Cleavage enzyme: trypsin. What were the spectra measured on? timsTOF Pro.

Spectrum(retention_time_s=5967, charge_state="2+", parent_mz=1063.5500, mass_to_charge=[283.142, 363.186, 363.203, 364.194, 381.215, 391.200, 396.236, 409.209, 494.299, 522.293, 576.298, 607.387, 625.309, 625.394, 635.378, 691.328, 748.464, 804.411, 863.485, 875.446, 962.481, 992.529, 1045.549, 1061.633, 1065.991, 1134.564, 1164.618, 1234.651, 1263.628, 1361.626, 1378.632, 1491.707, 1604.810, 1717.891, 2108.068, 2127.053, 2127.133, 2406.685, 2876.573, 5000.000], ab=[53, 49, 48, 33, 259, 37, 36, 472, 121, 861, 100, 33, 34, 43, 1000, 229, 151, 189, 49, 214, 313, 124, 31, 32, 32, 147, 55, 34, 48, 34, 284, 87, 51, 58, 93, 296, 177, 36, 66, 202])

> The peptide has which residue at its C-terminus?
The residue is lysine (K).

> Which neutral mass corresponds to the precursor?
In daltons, 2125.085, from (m/z − 1.00728) × 2.

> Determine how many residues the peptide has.
The peptide has 20 residues.

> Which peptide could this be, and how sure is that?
{"(pyro)-QPSILLLDEATSALDNVSEK": 0.99}

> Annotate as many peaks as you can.
ion	m/z
y3	363.186
y5	576.298
y6	691.328
y7	804.411
y8	875.446
y9	962.481
y11	1134.564
y13	1378.632
y14	1491.707
y15	1604.810
y16	1717.891
b4	409.209
b5	522.293
b6	635.378
b7	748.464
b8	863.485
b9	992.529
b11	1164.618
y13-NH3	1361.626
b4-H2O	391.200
b10-H2O	1045.549
a4	381.215
a5	494.299

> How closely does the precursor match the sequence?
A theoretical m/z of 1063.5468 puts the error at +3.0 ppm.

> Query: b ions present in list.
b4, b5, b6, b7, b8, b9 and b11.

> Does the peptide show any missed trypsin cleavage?
Missed sites: 0.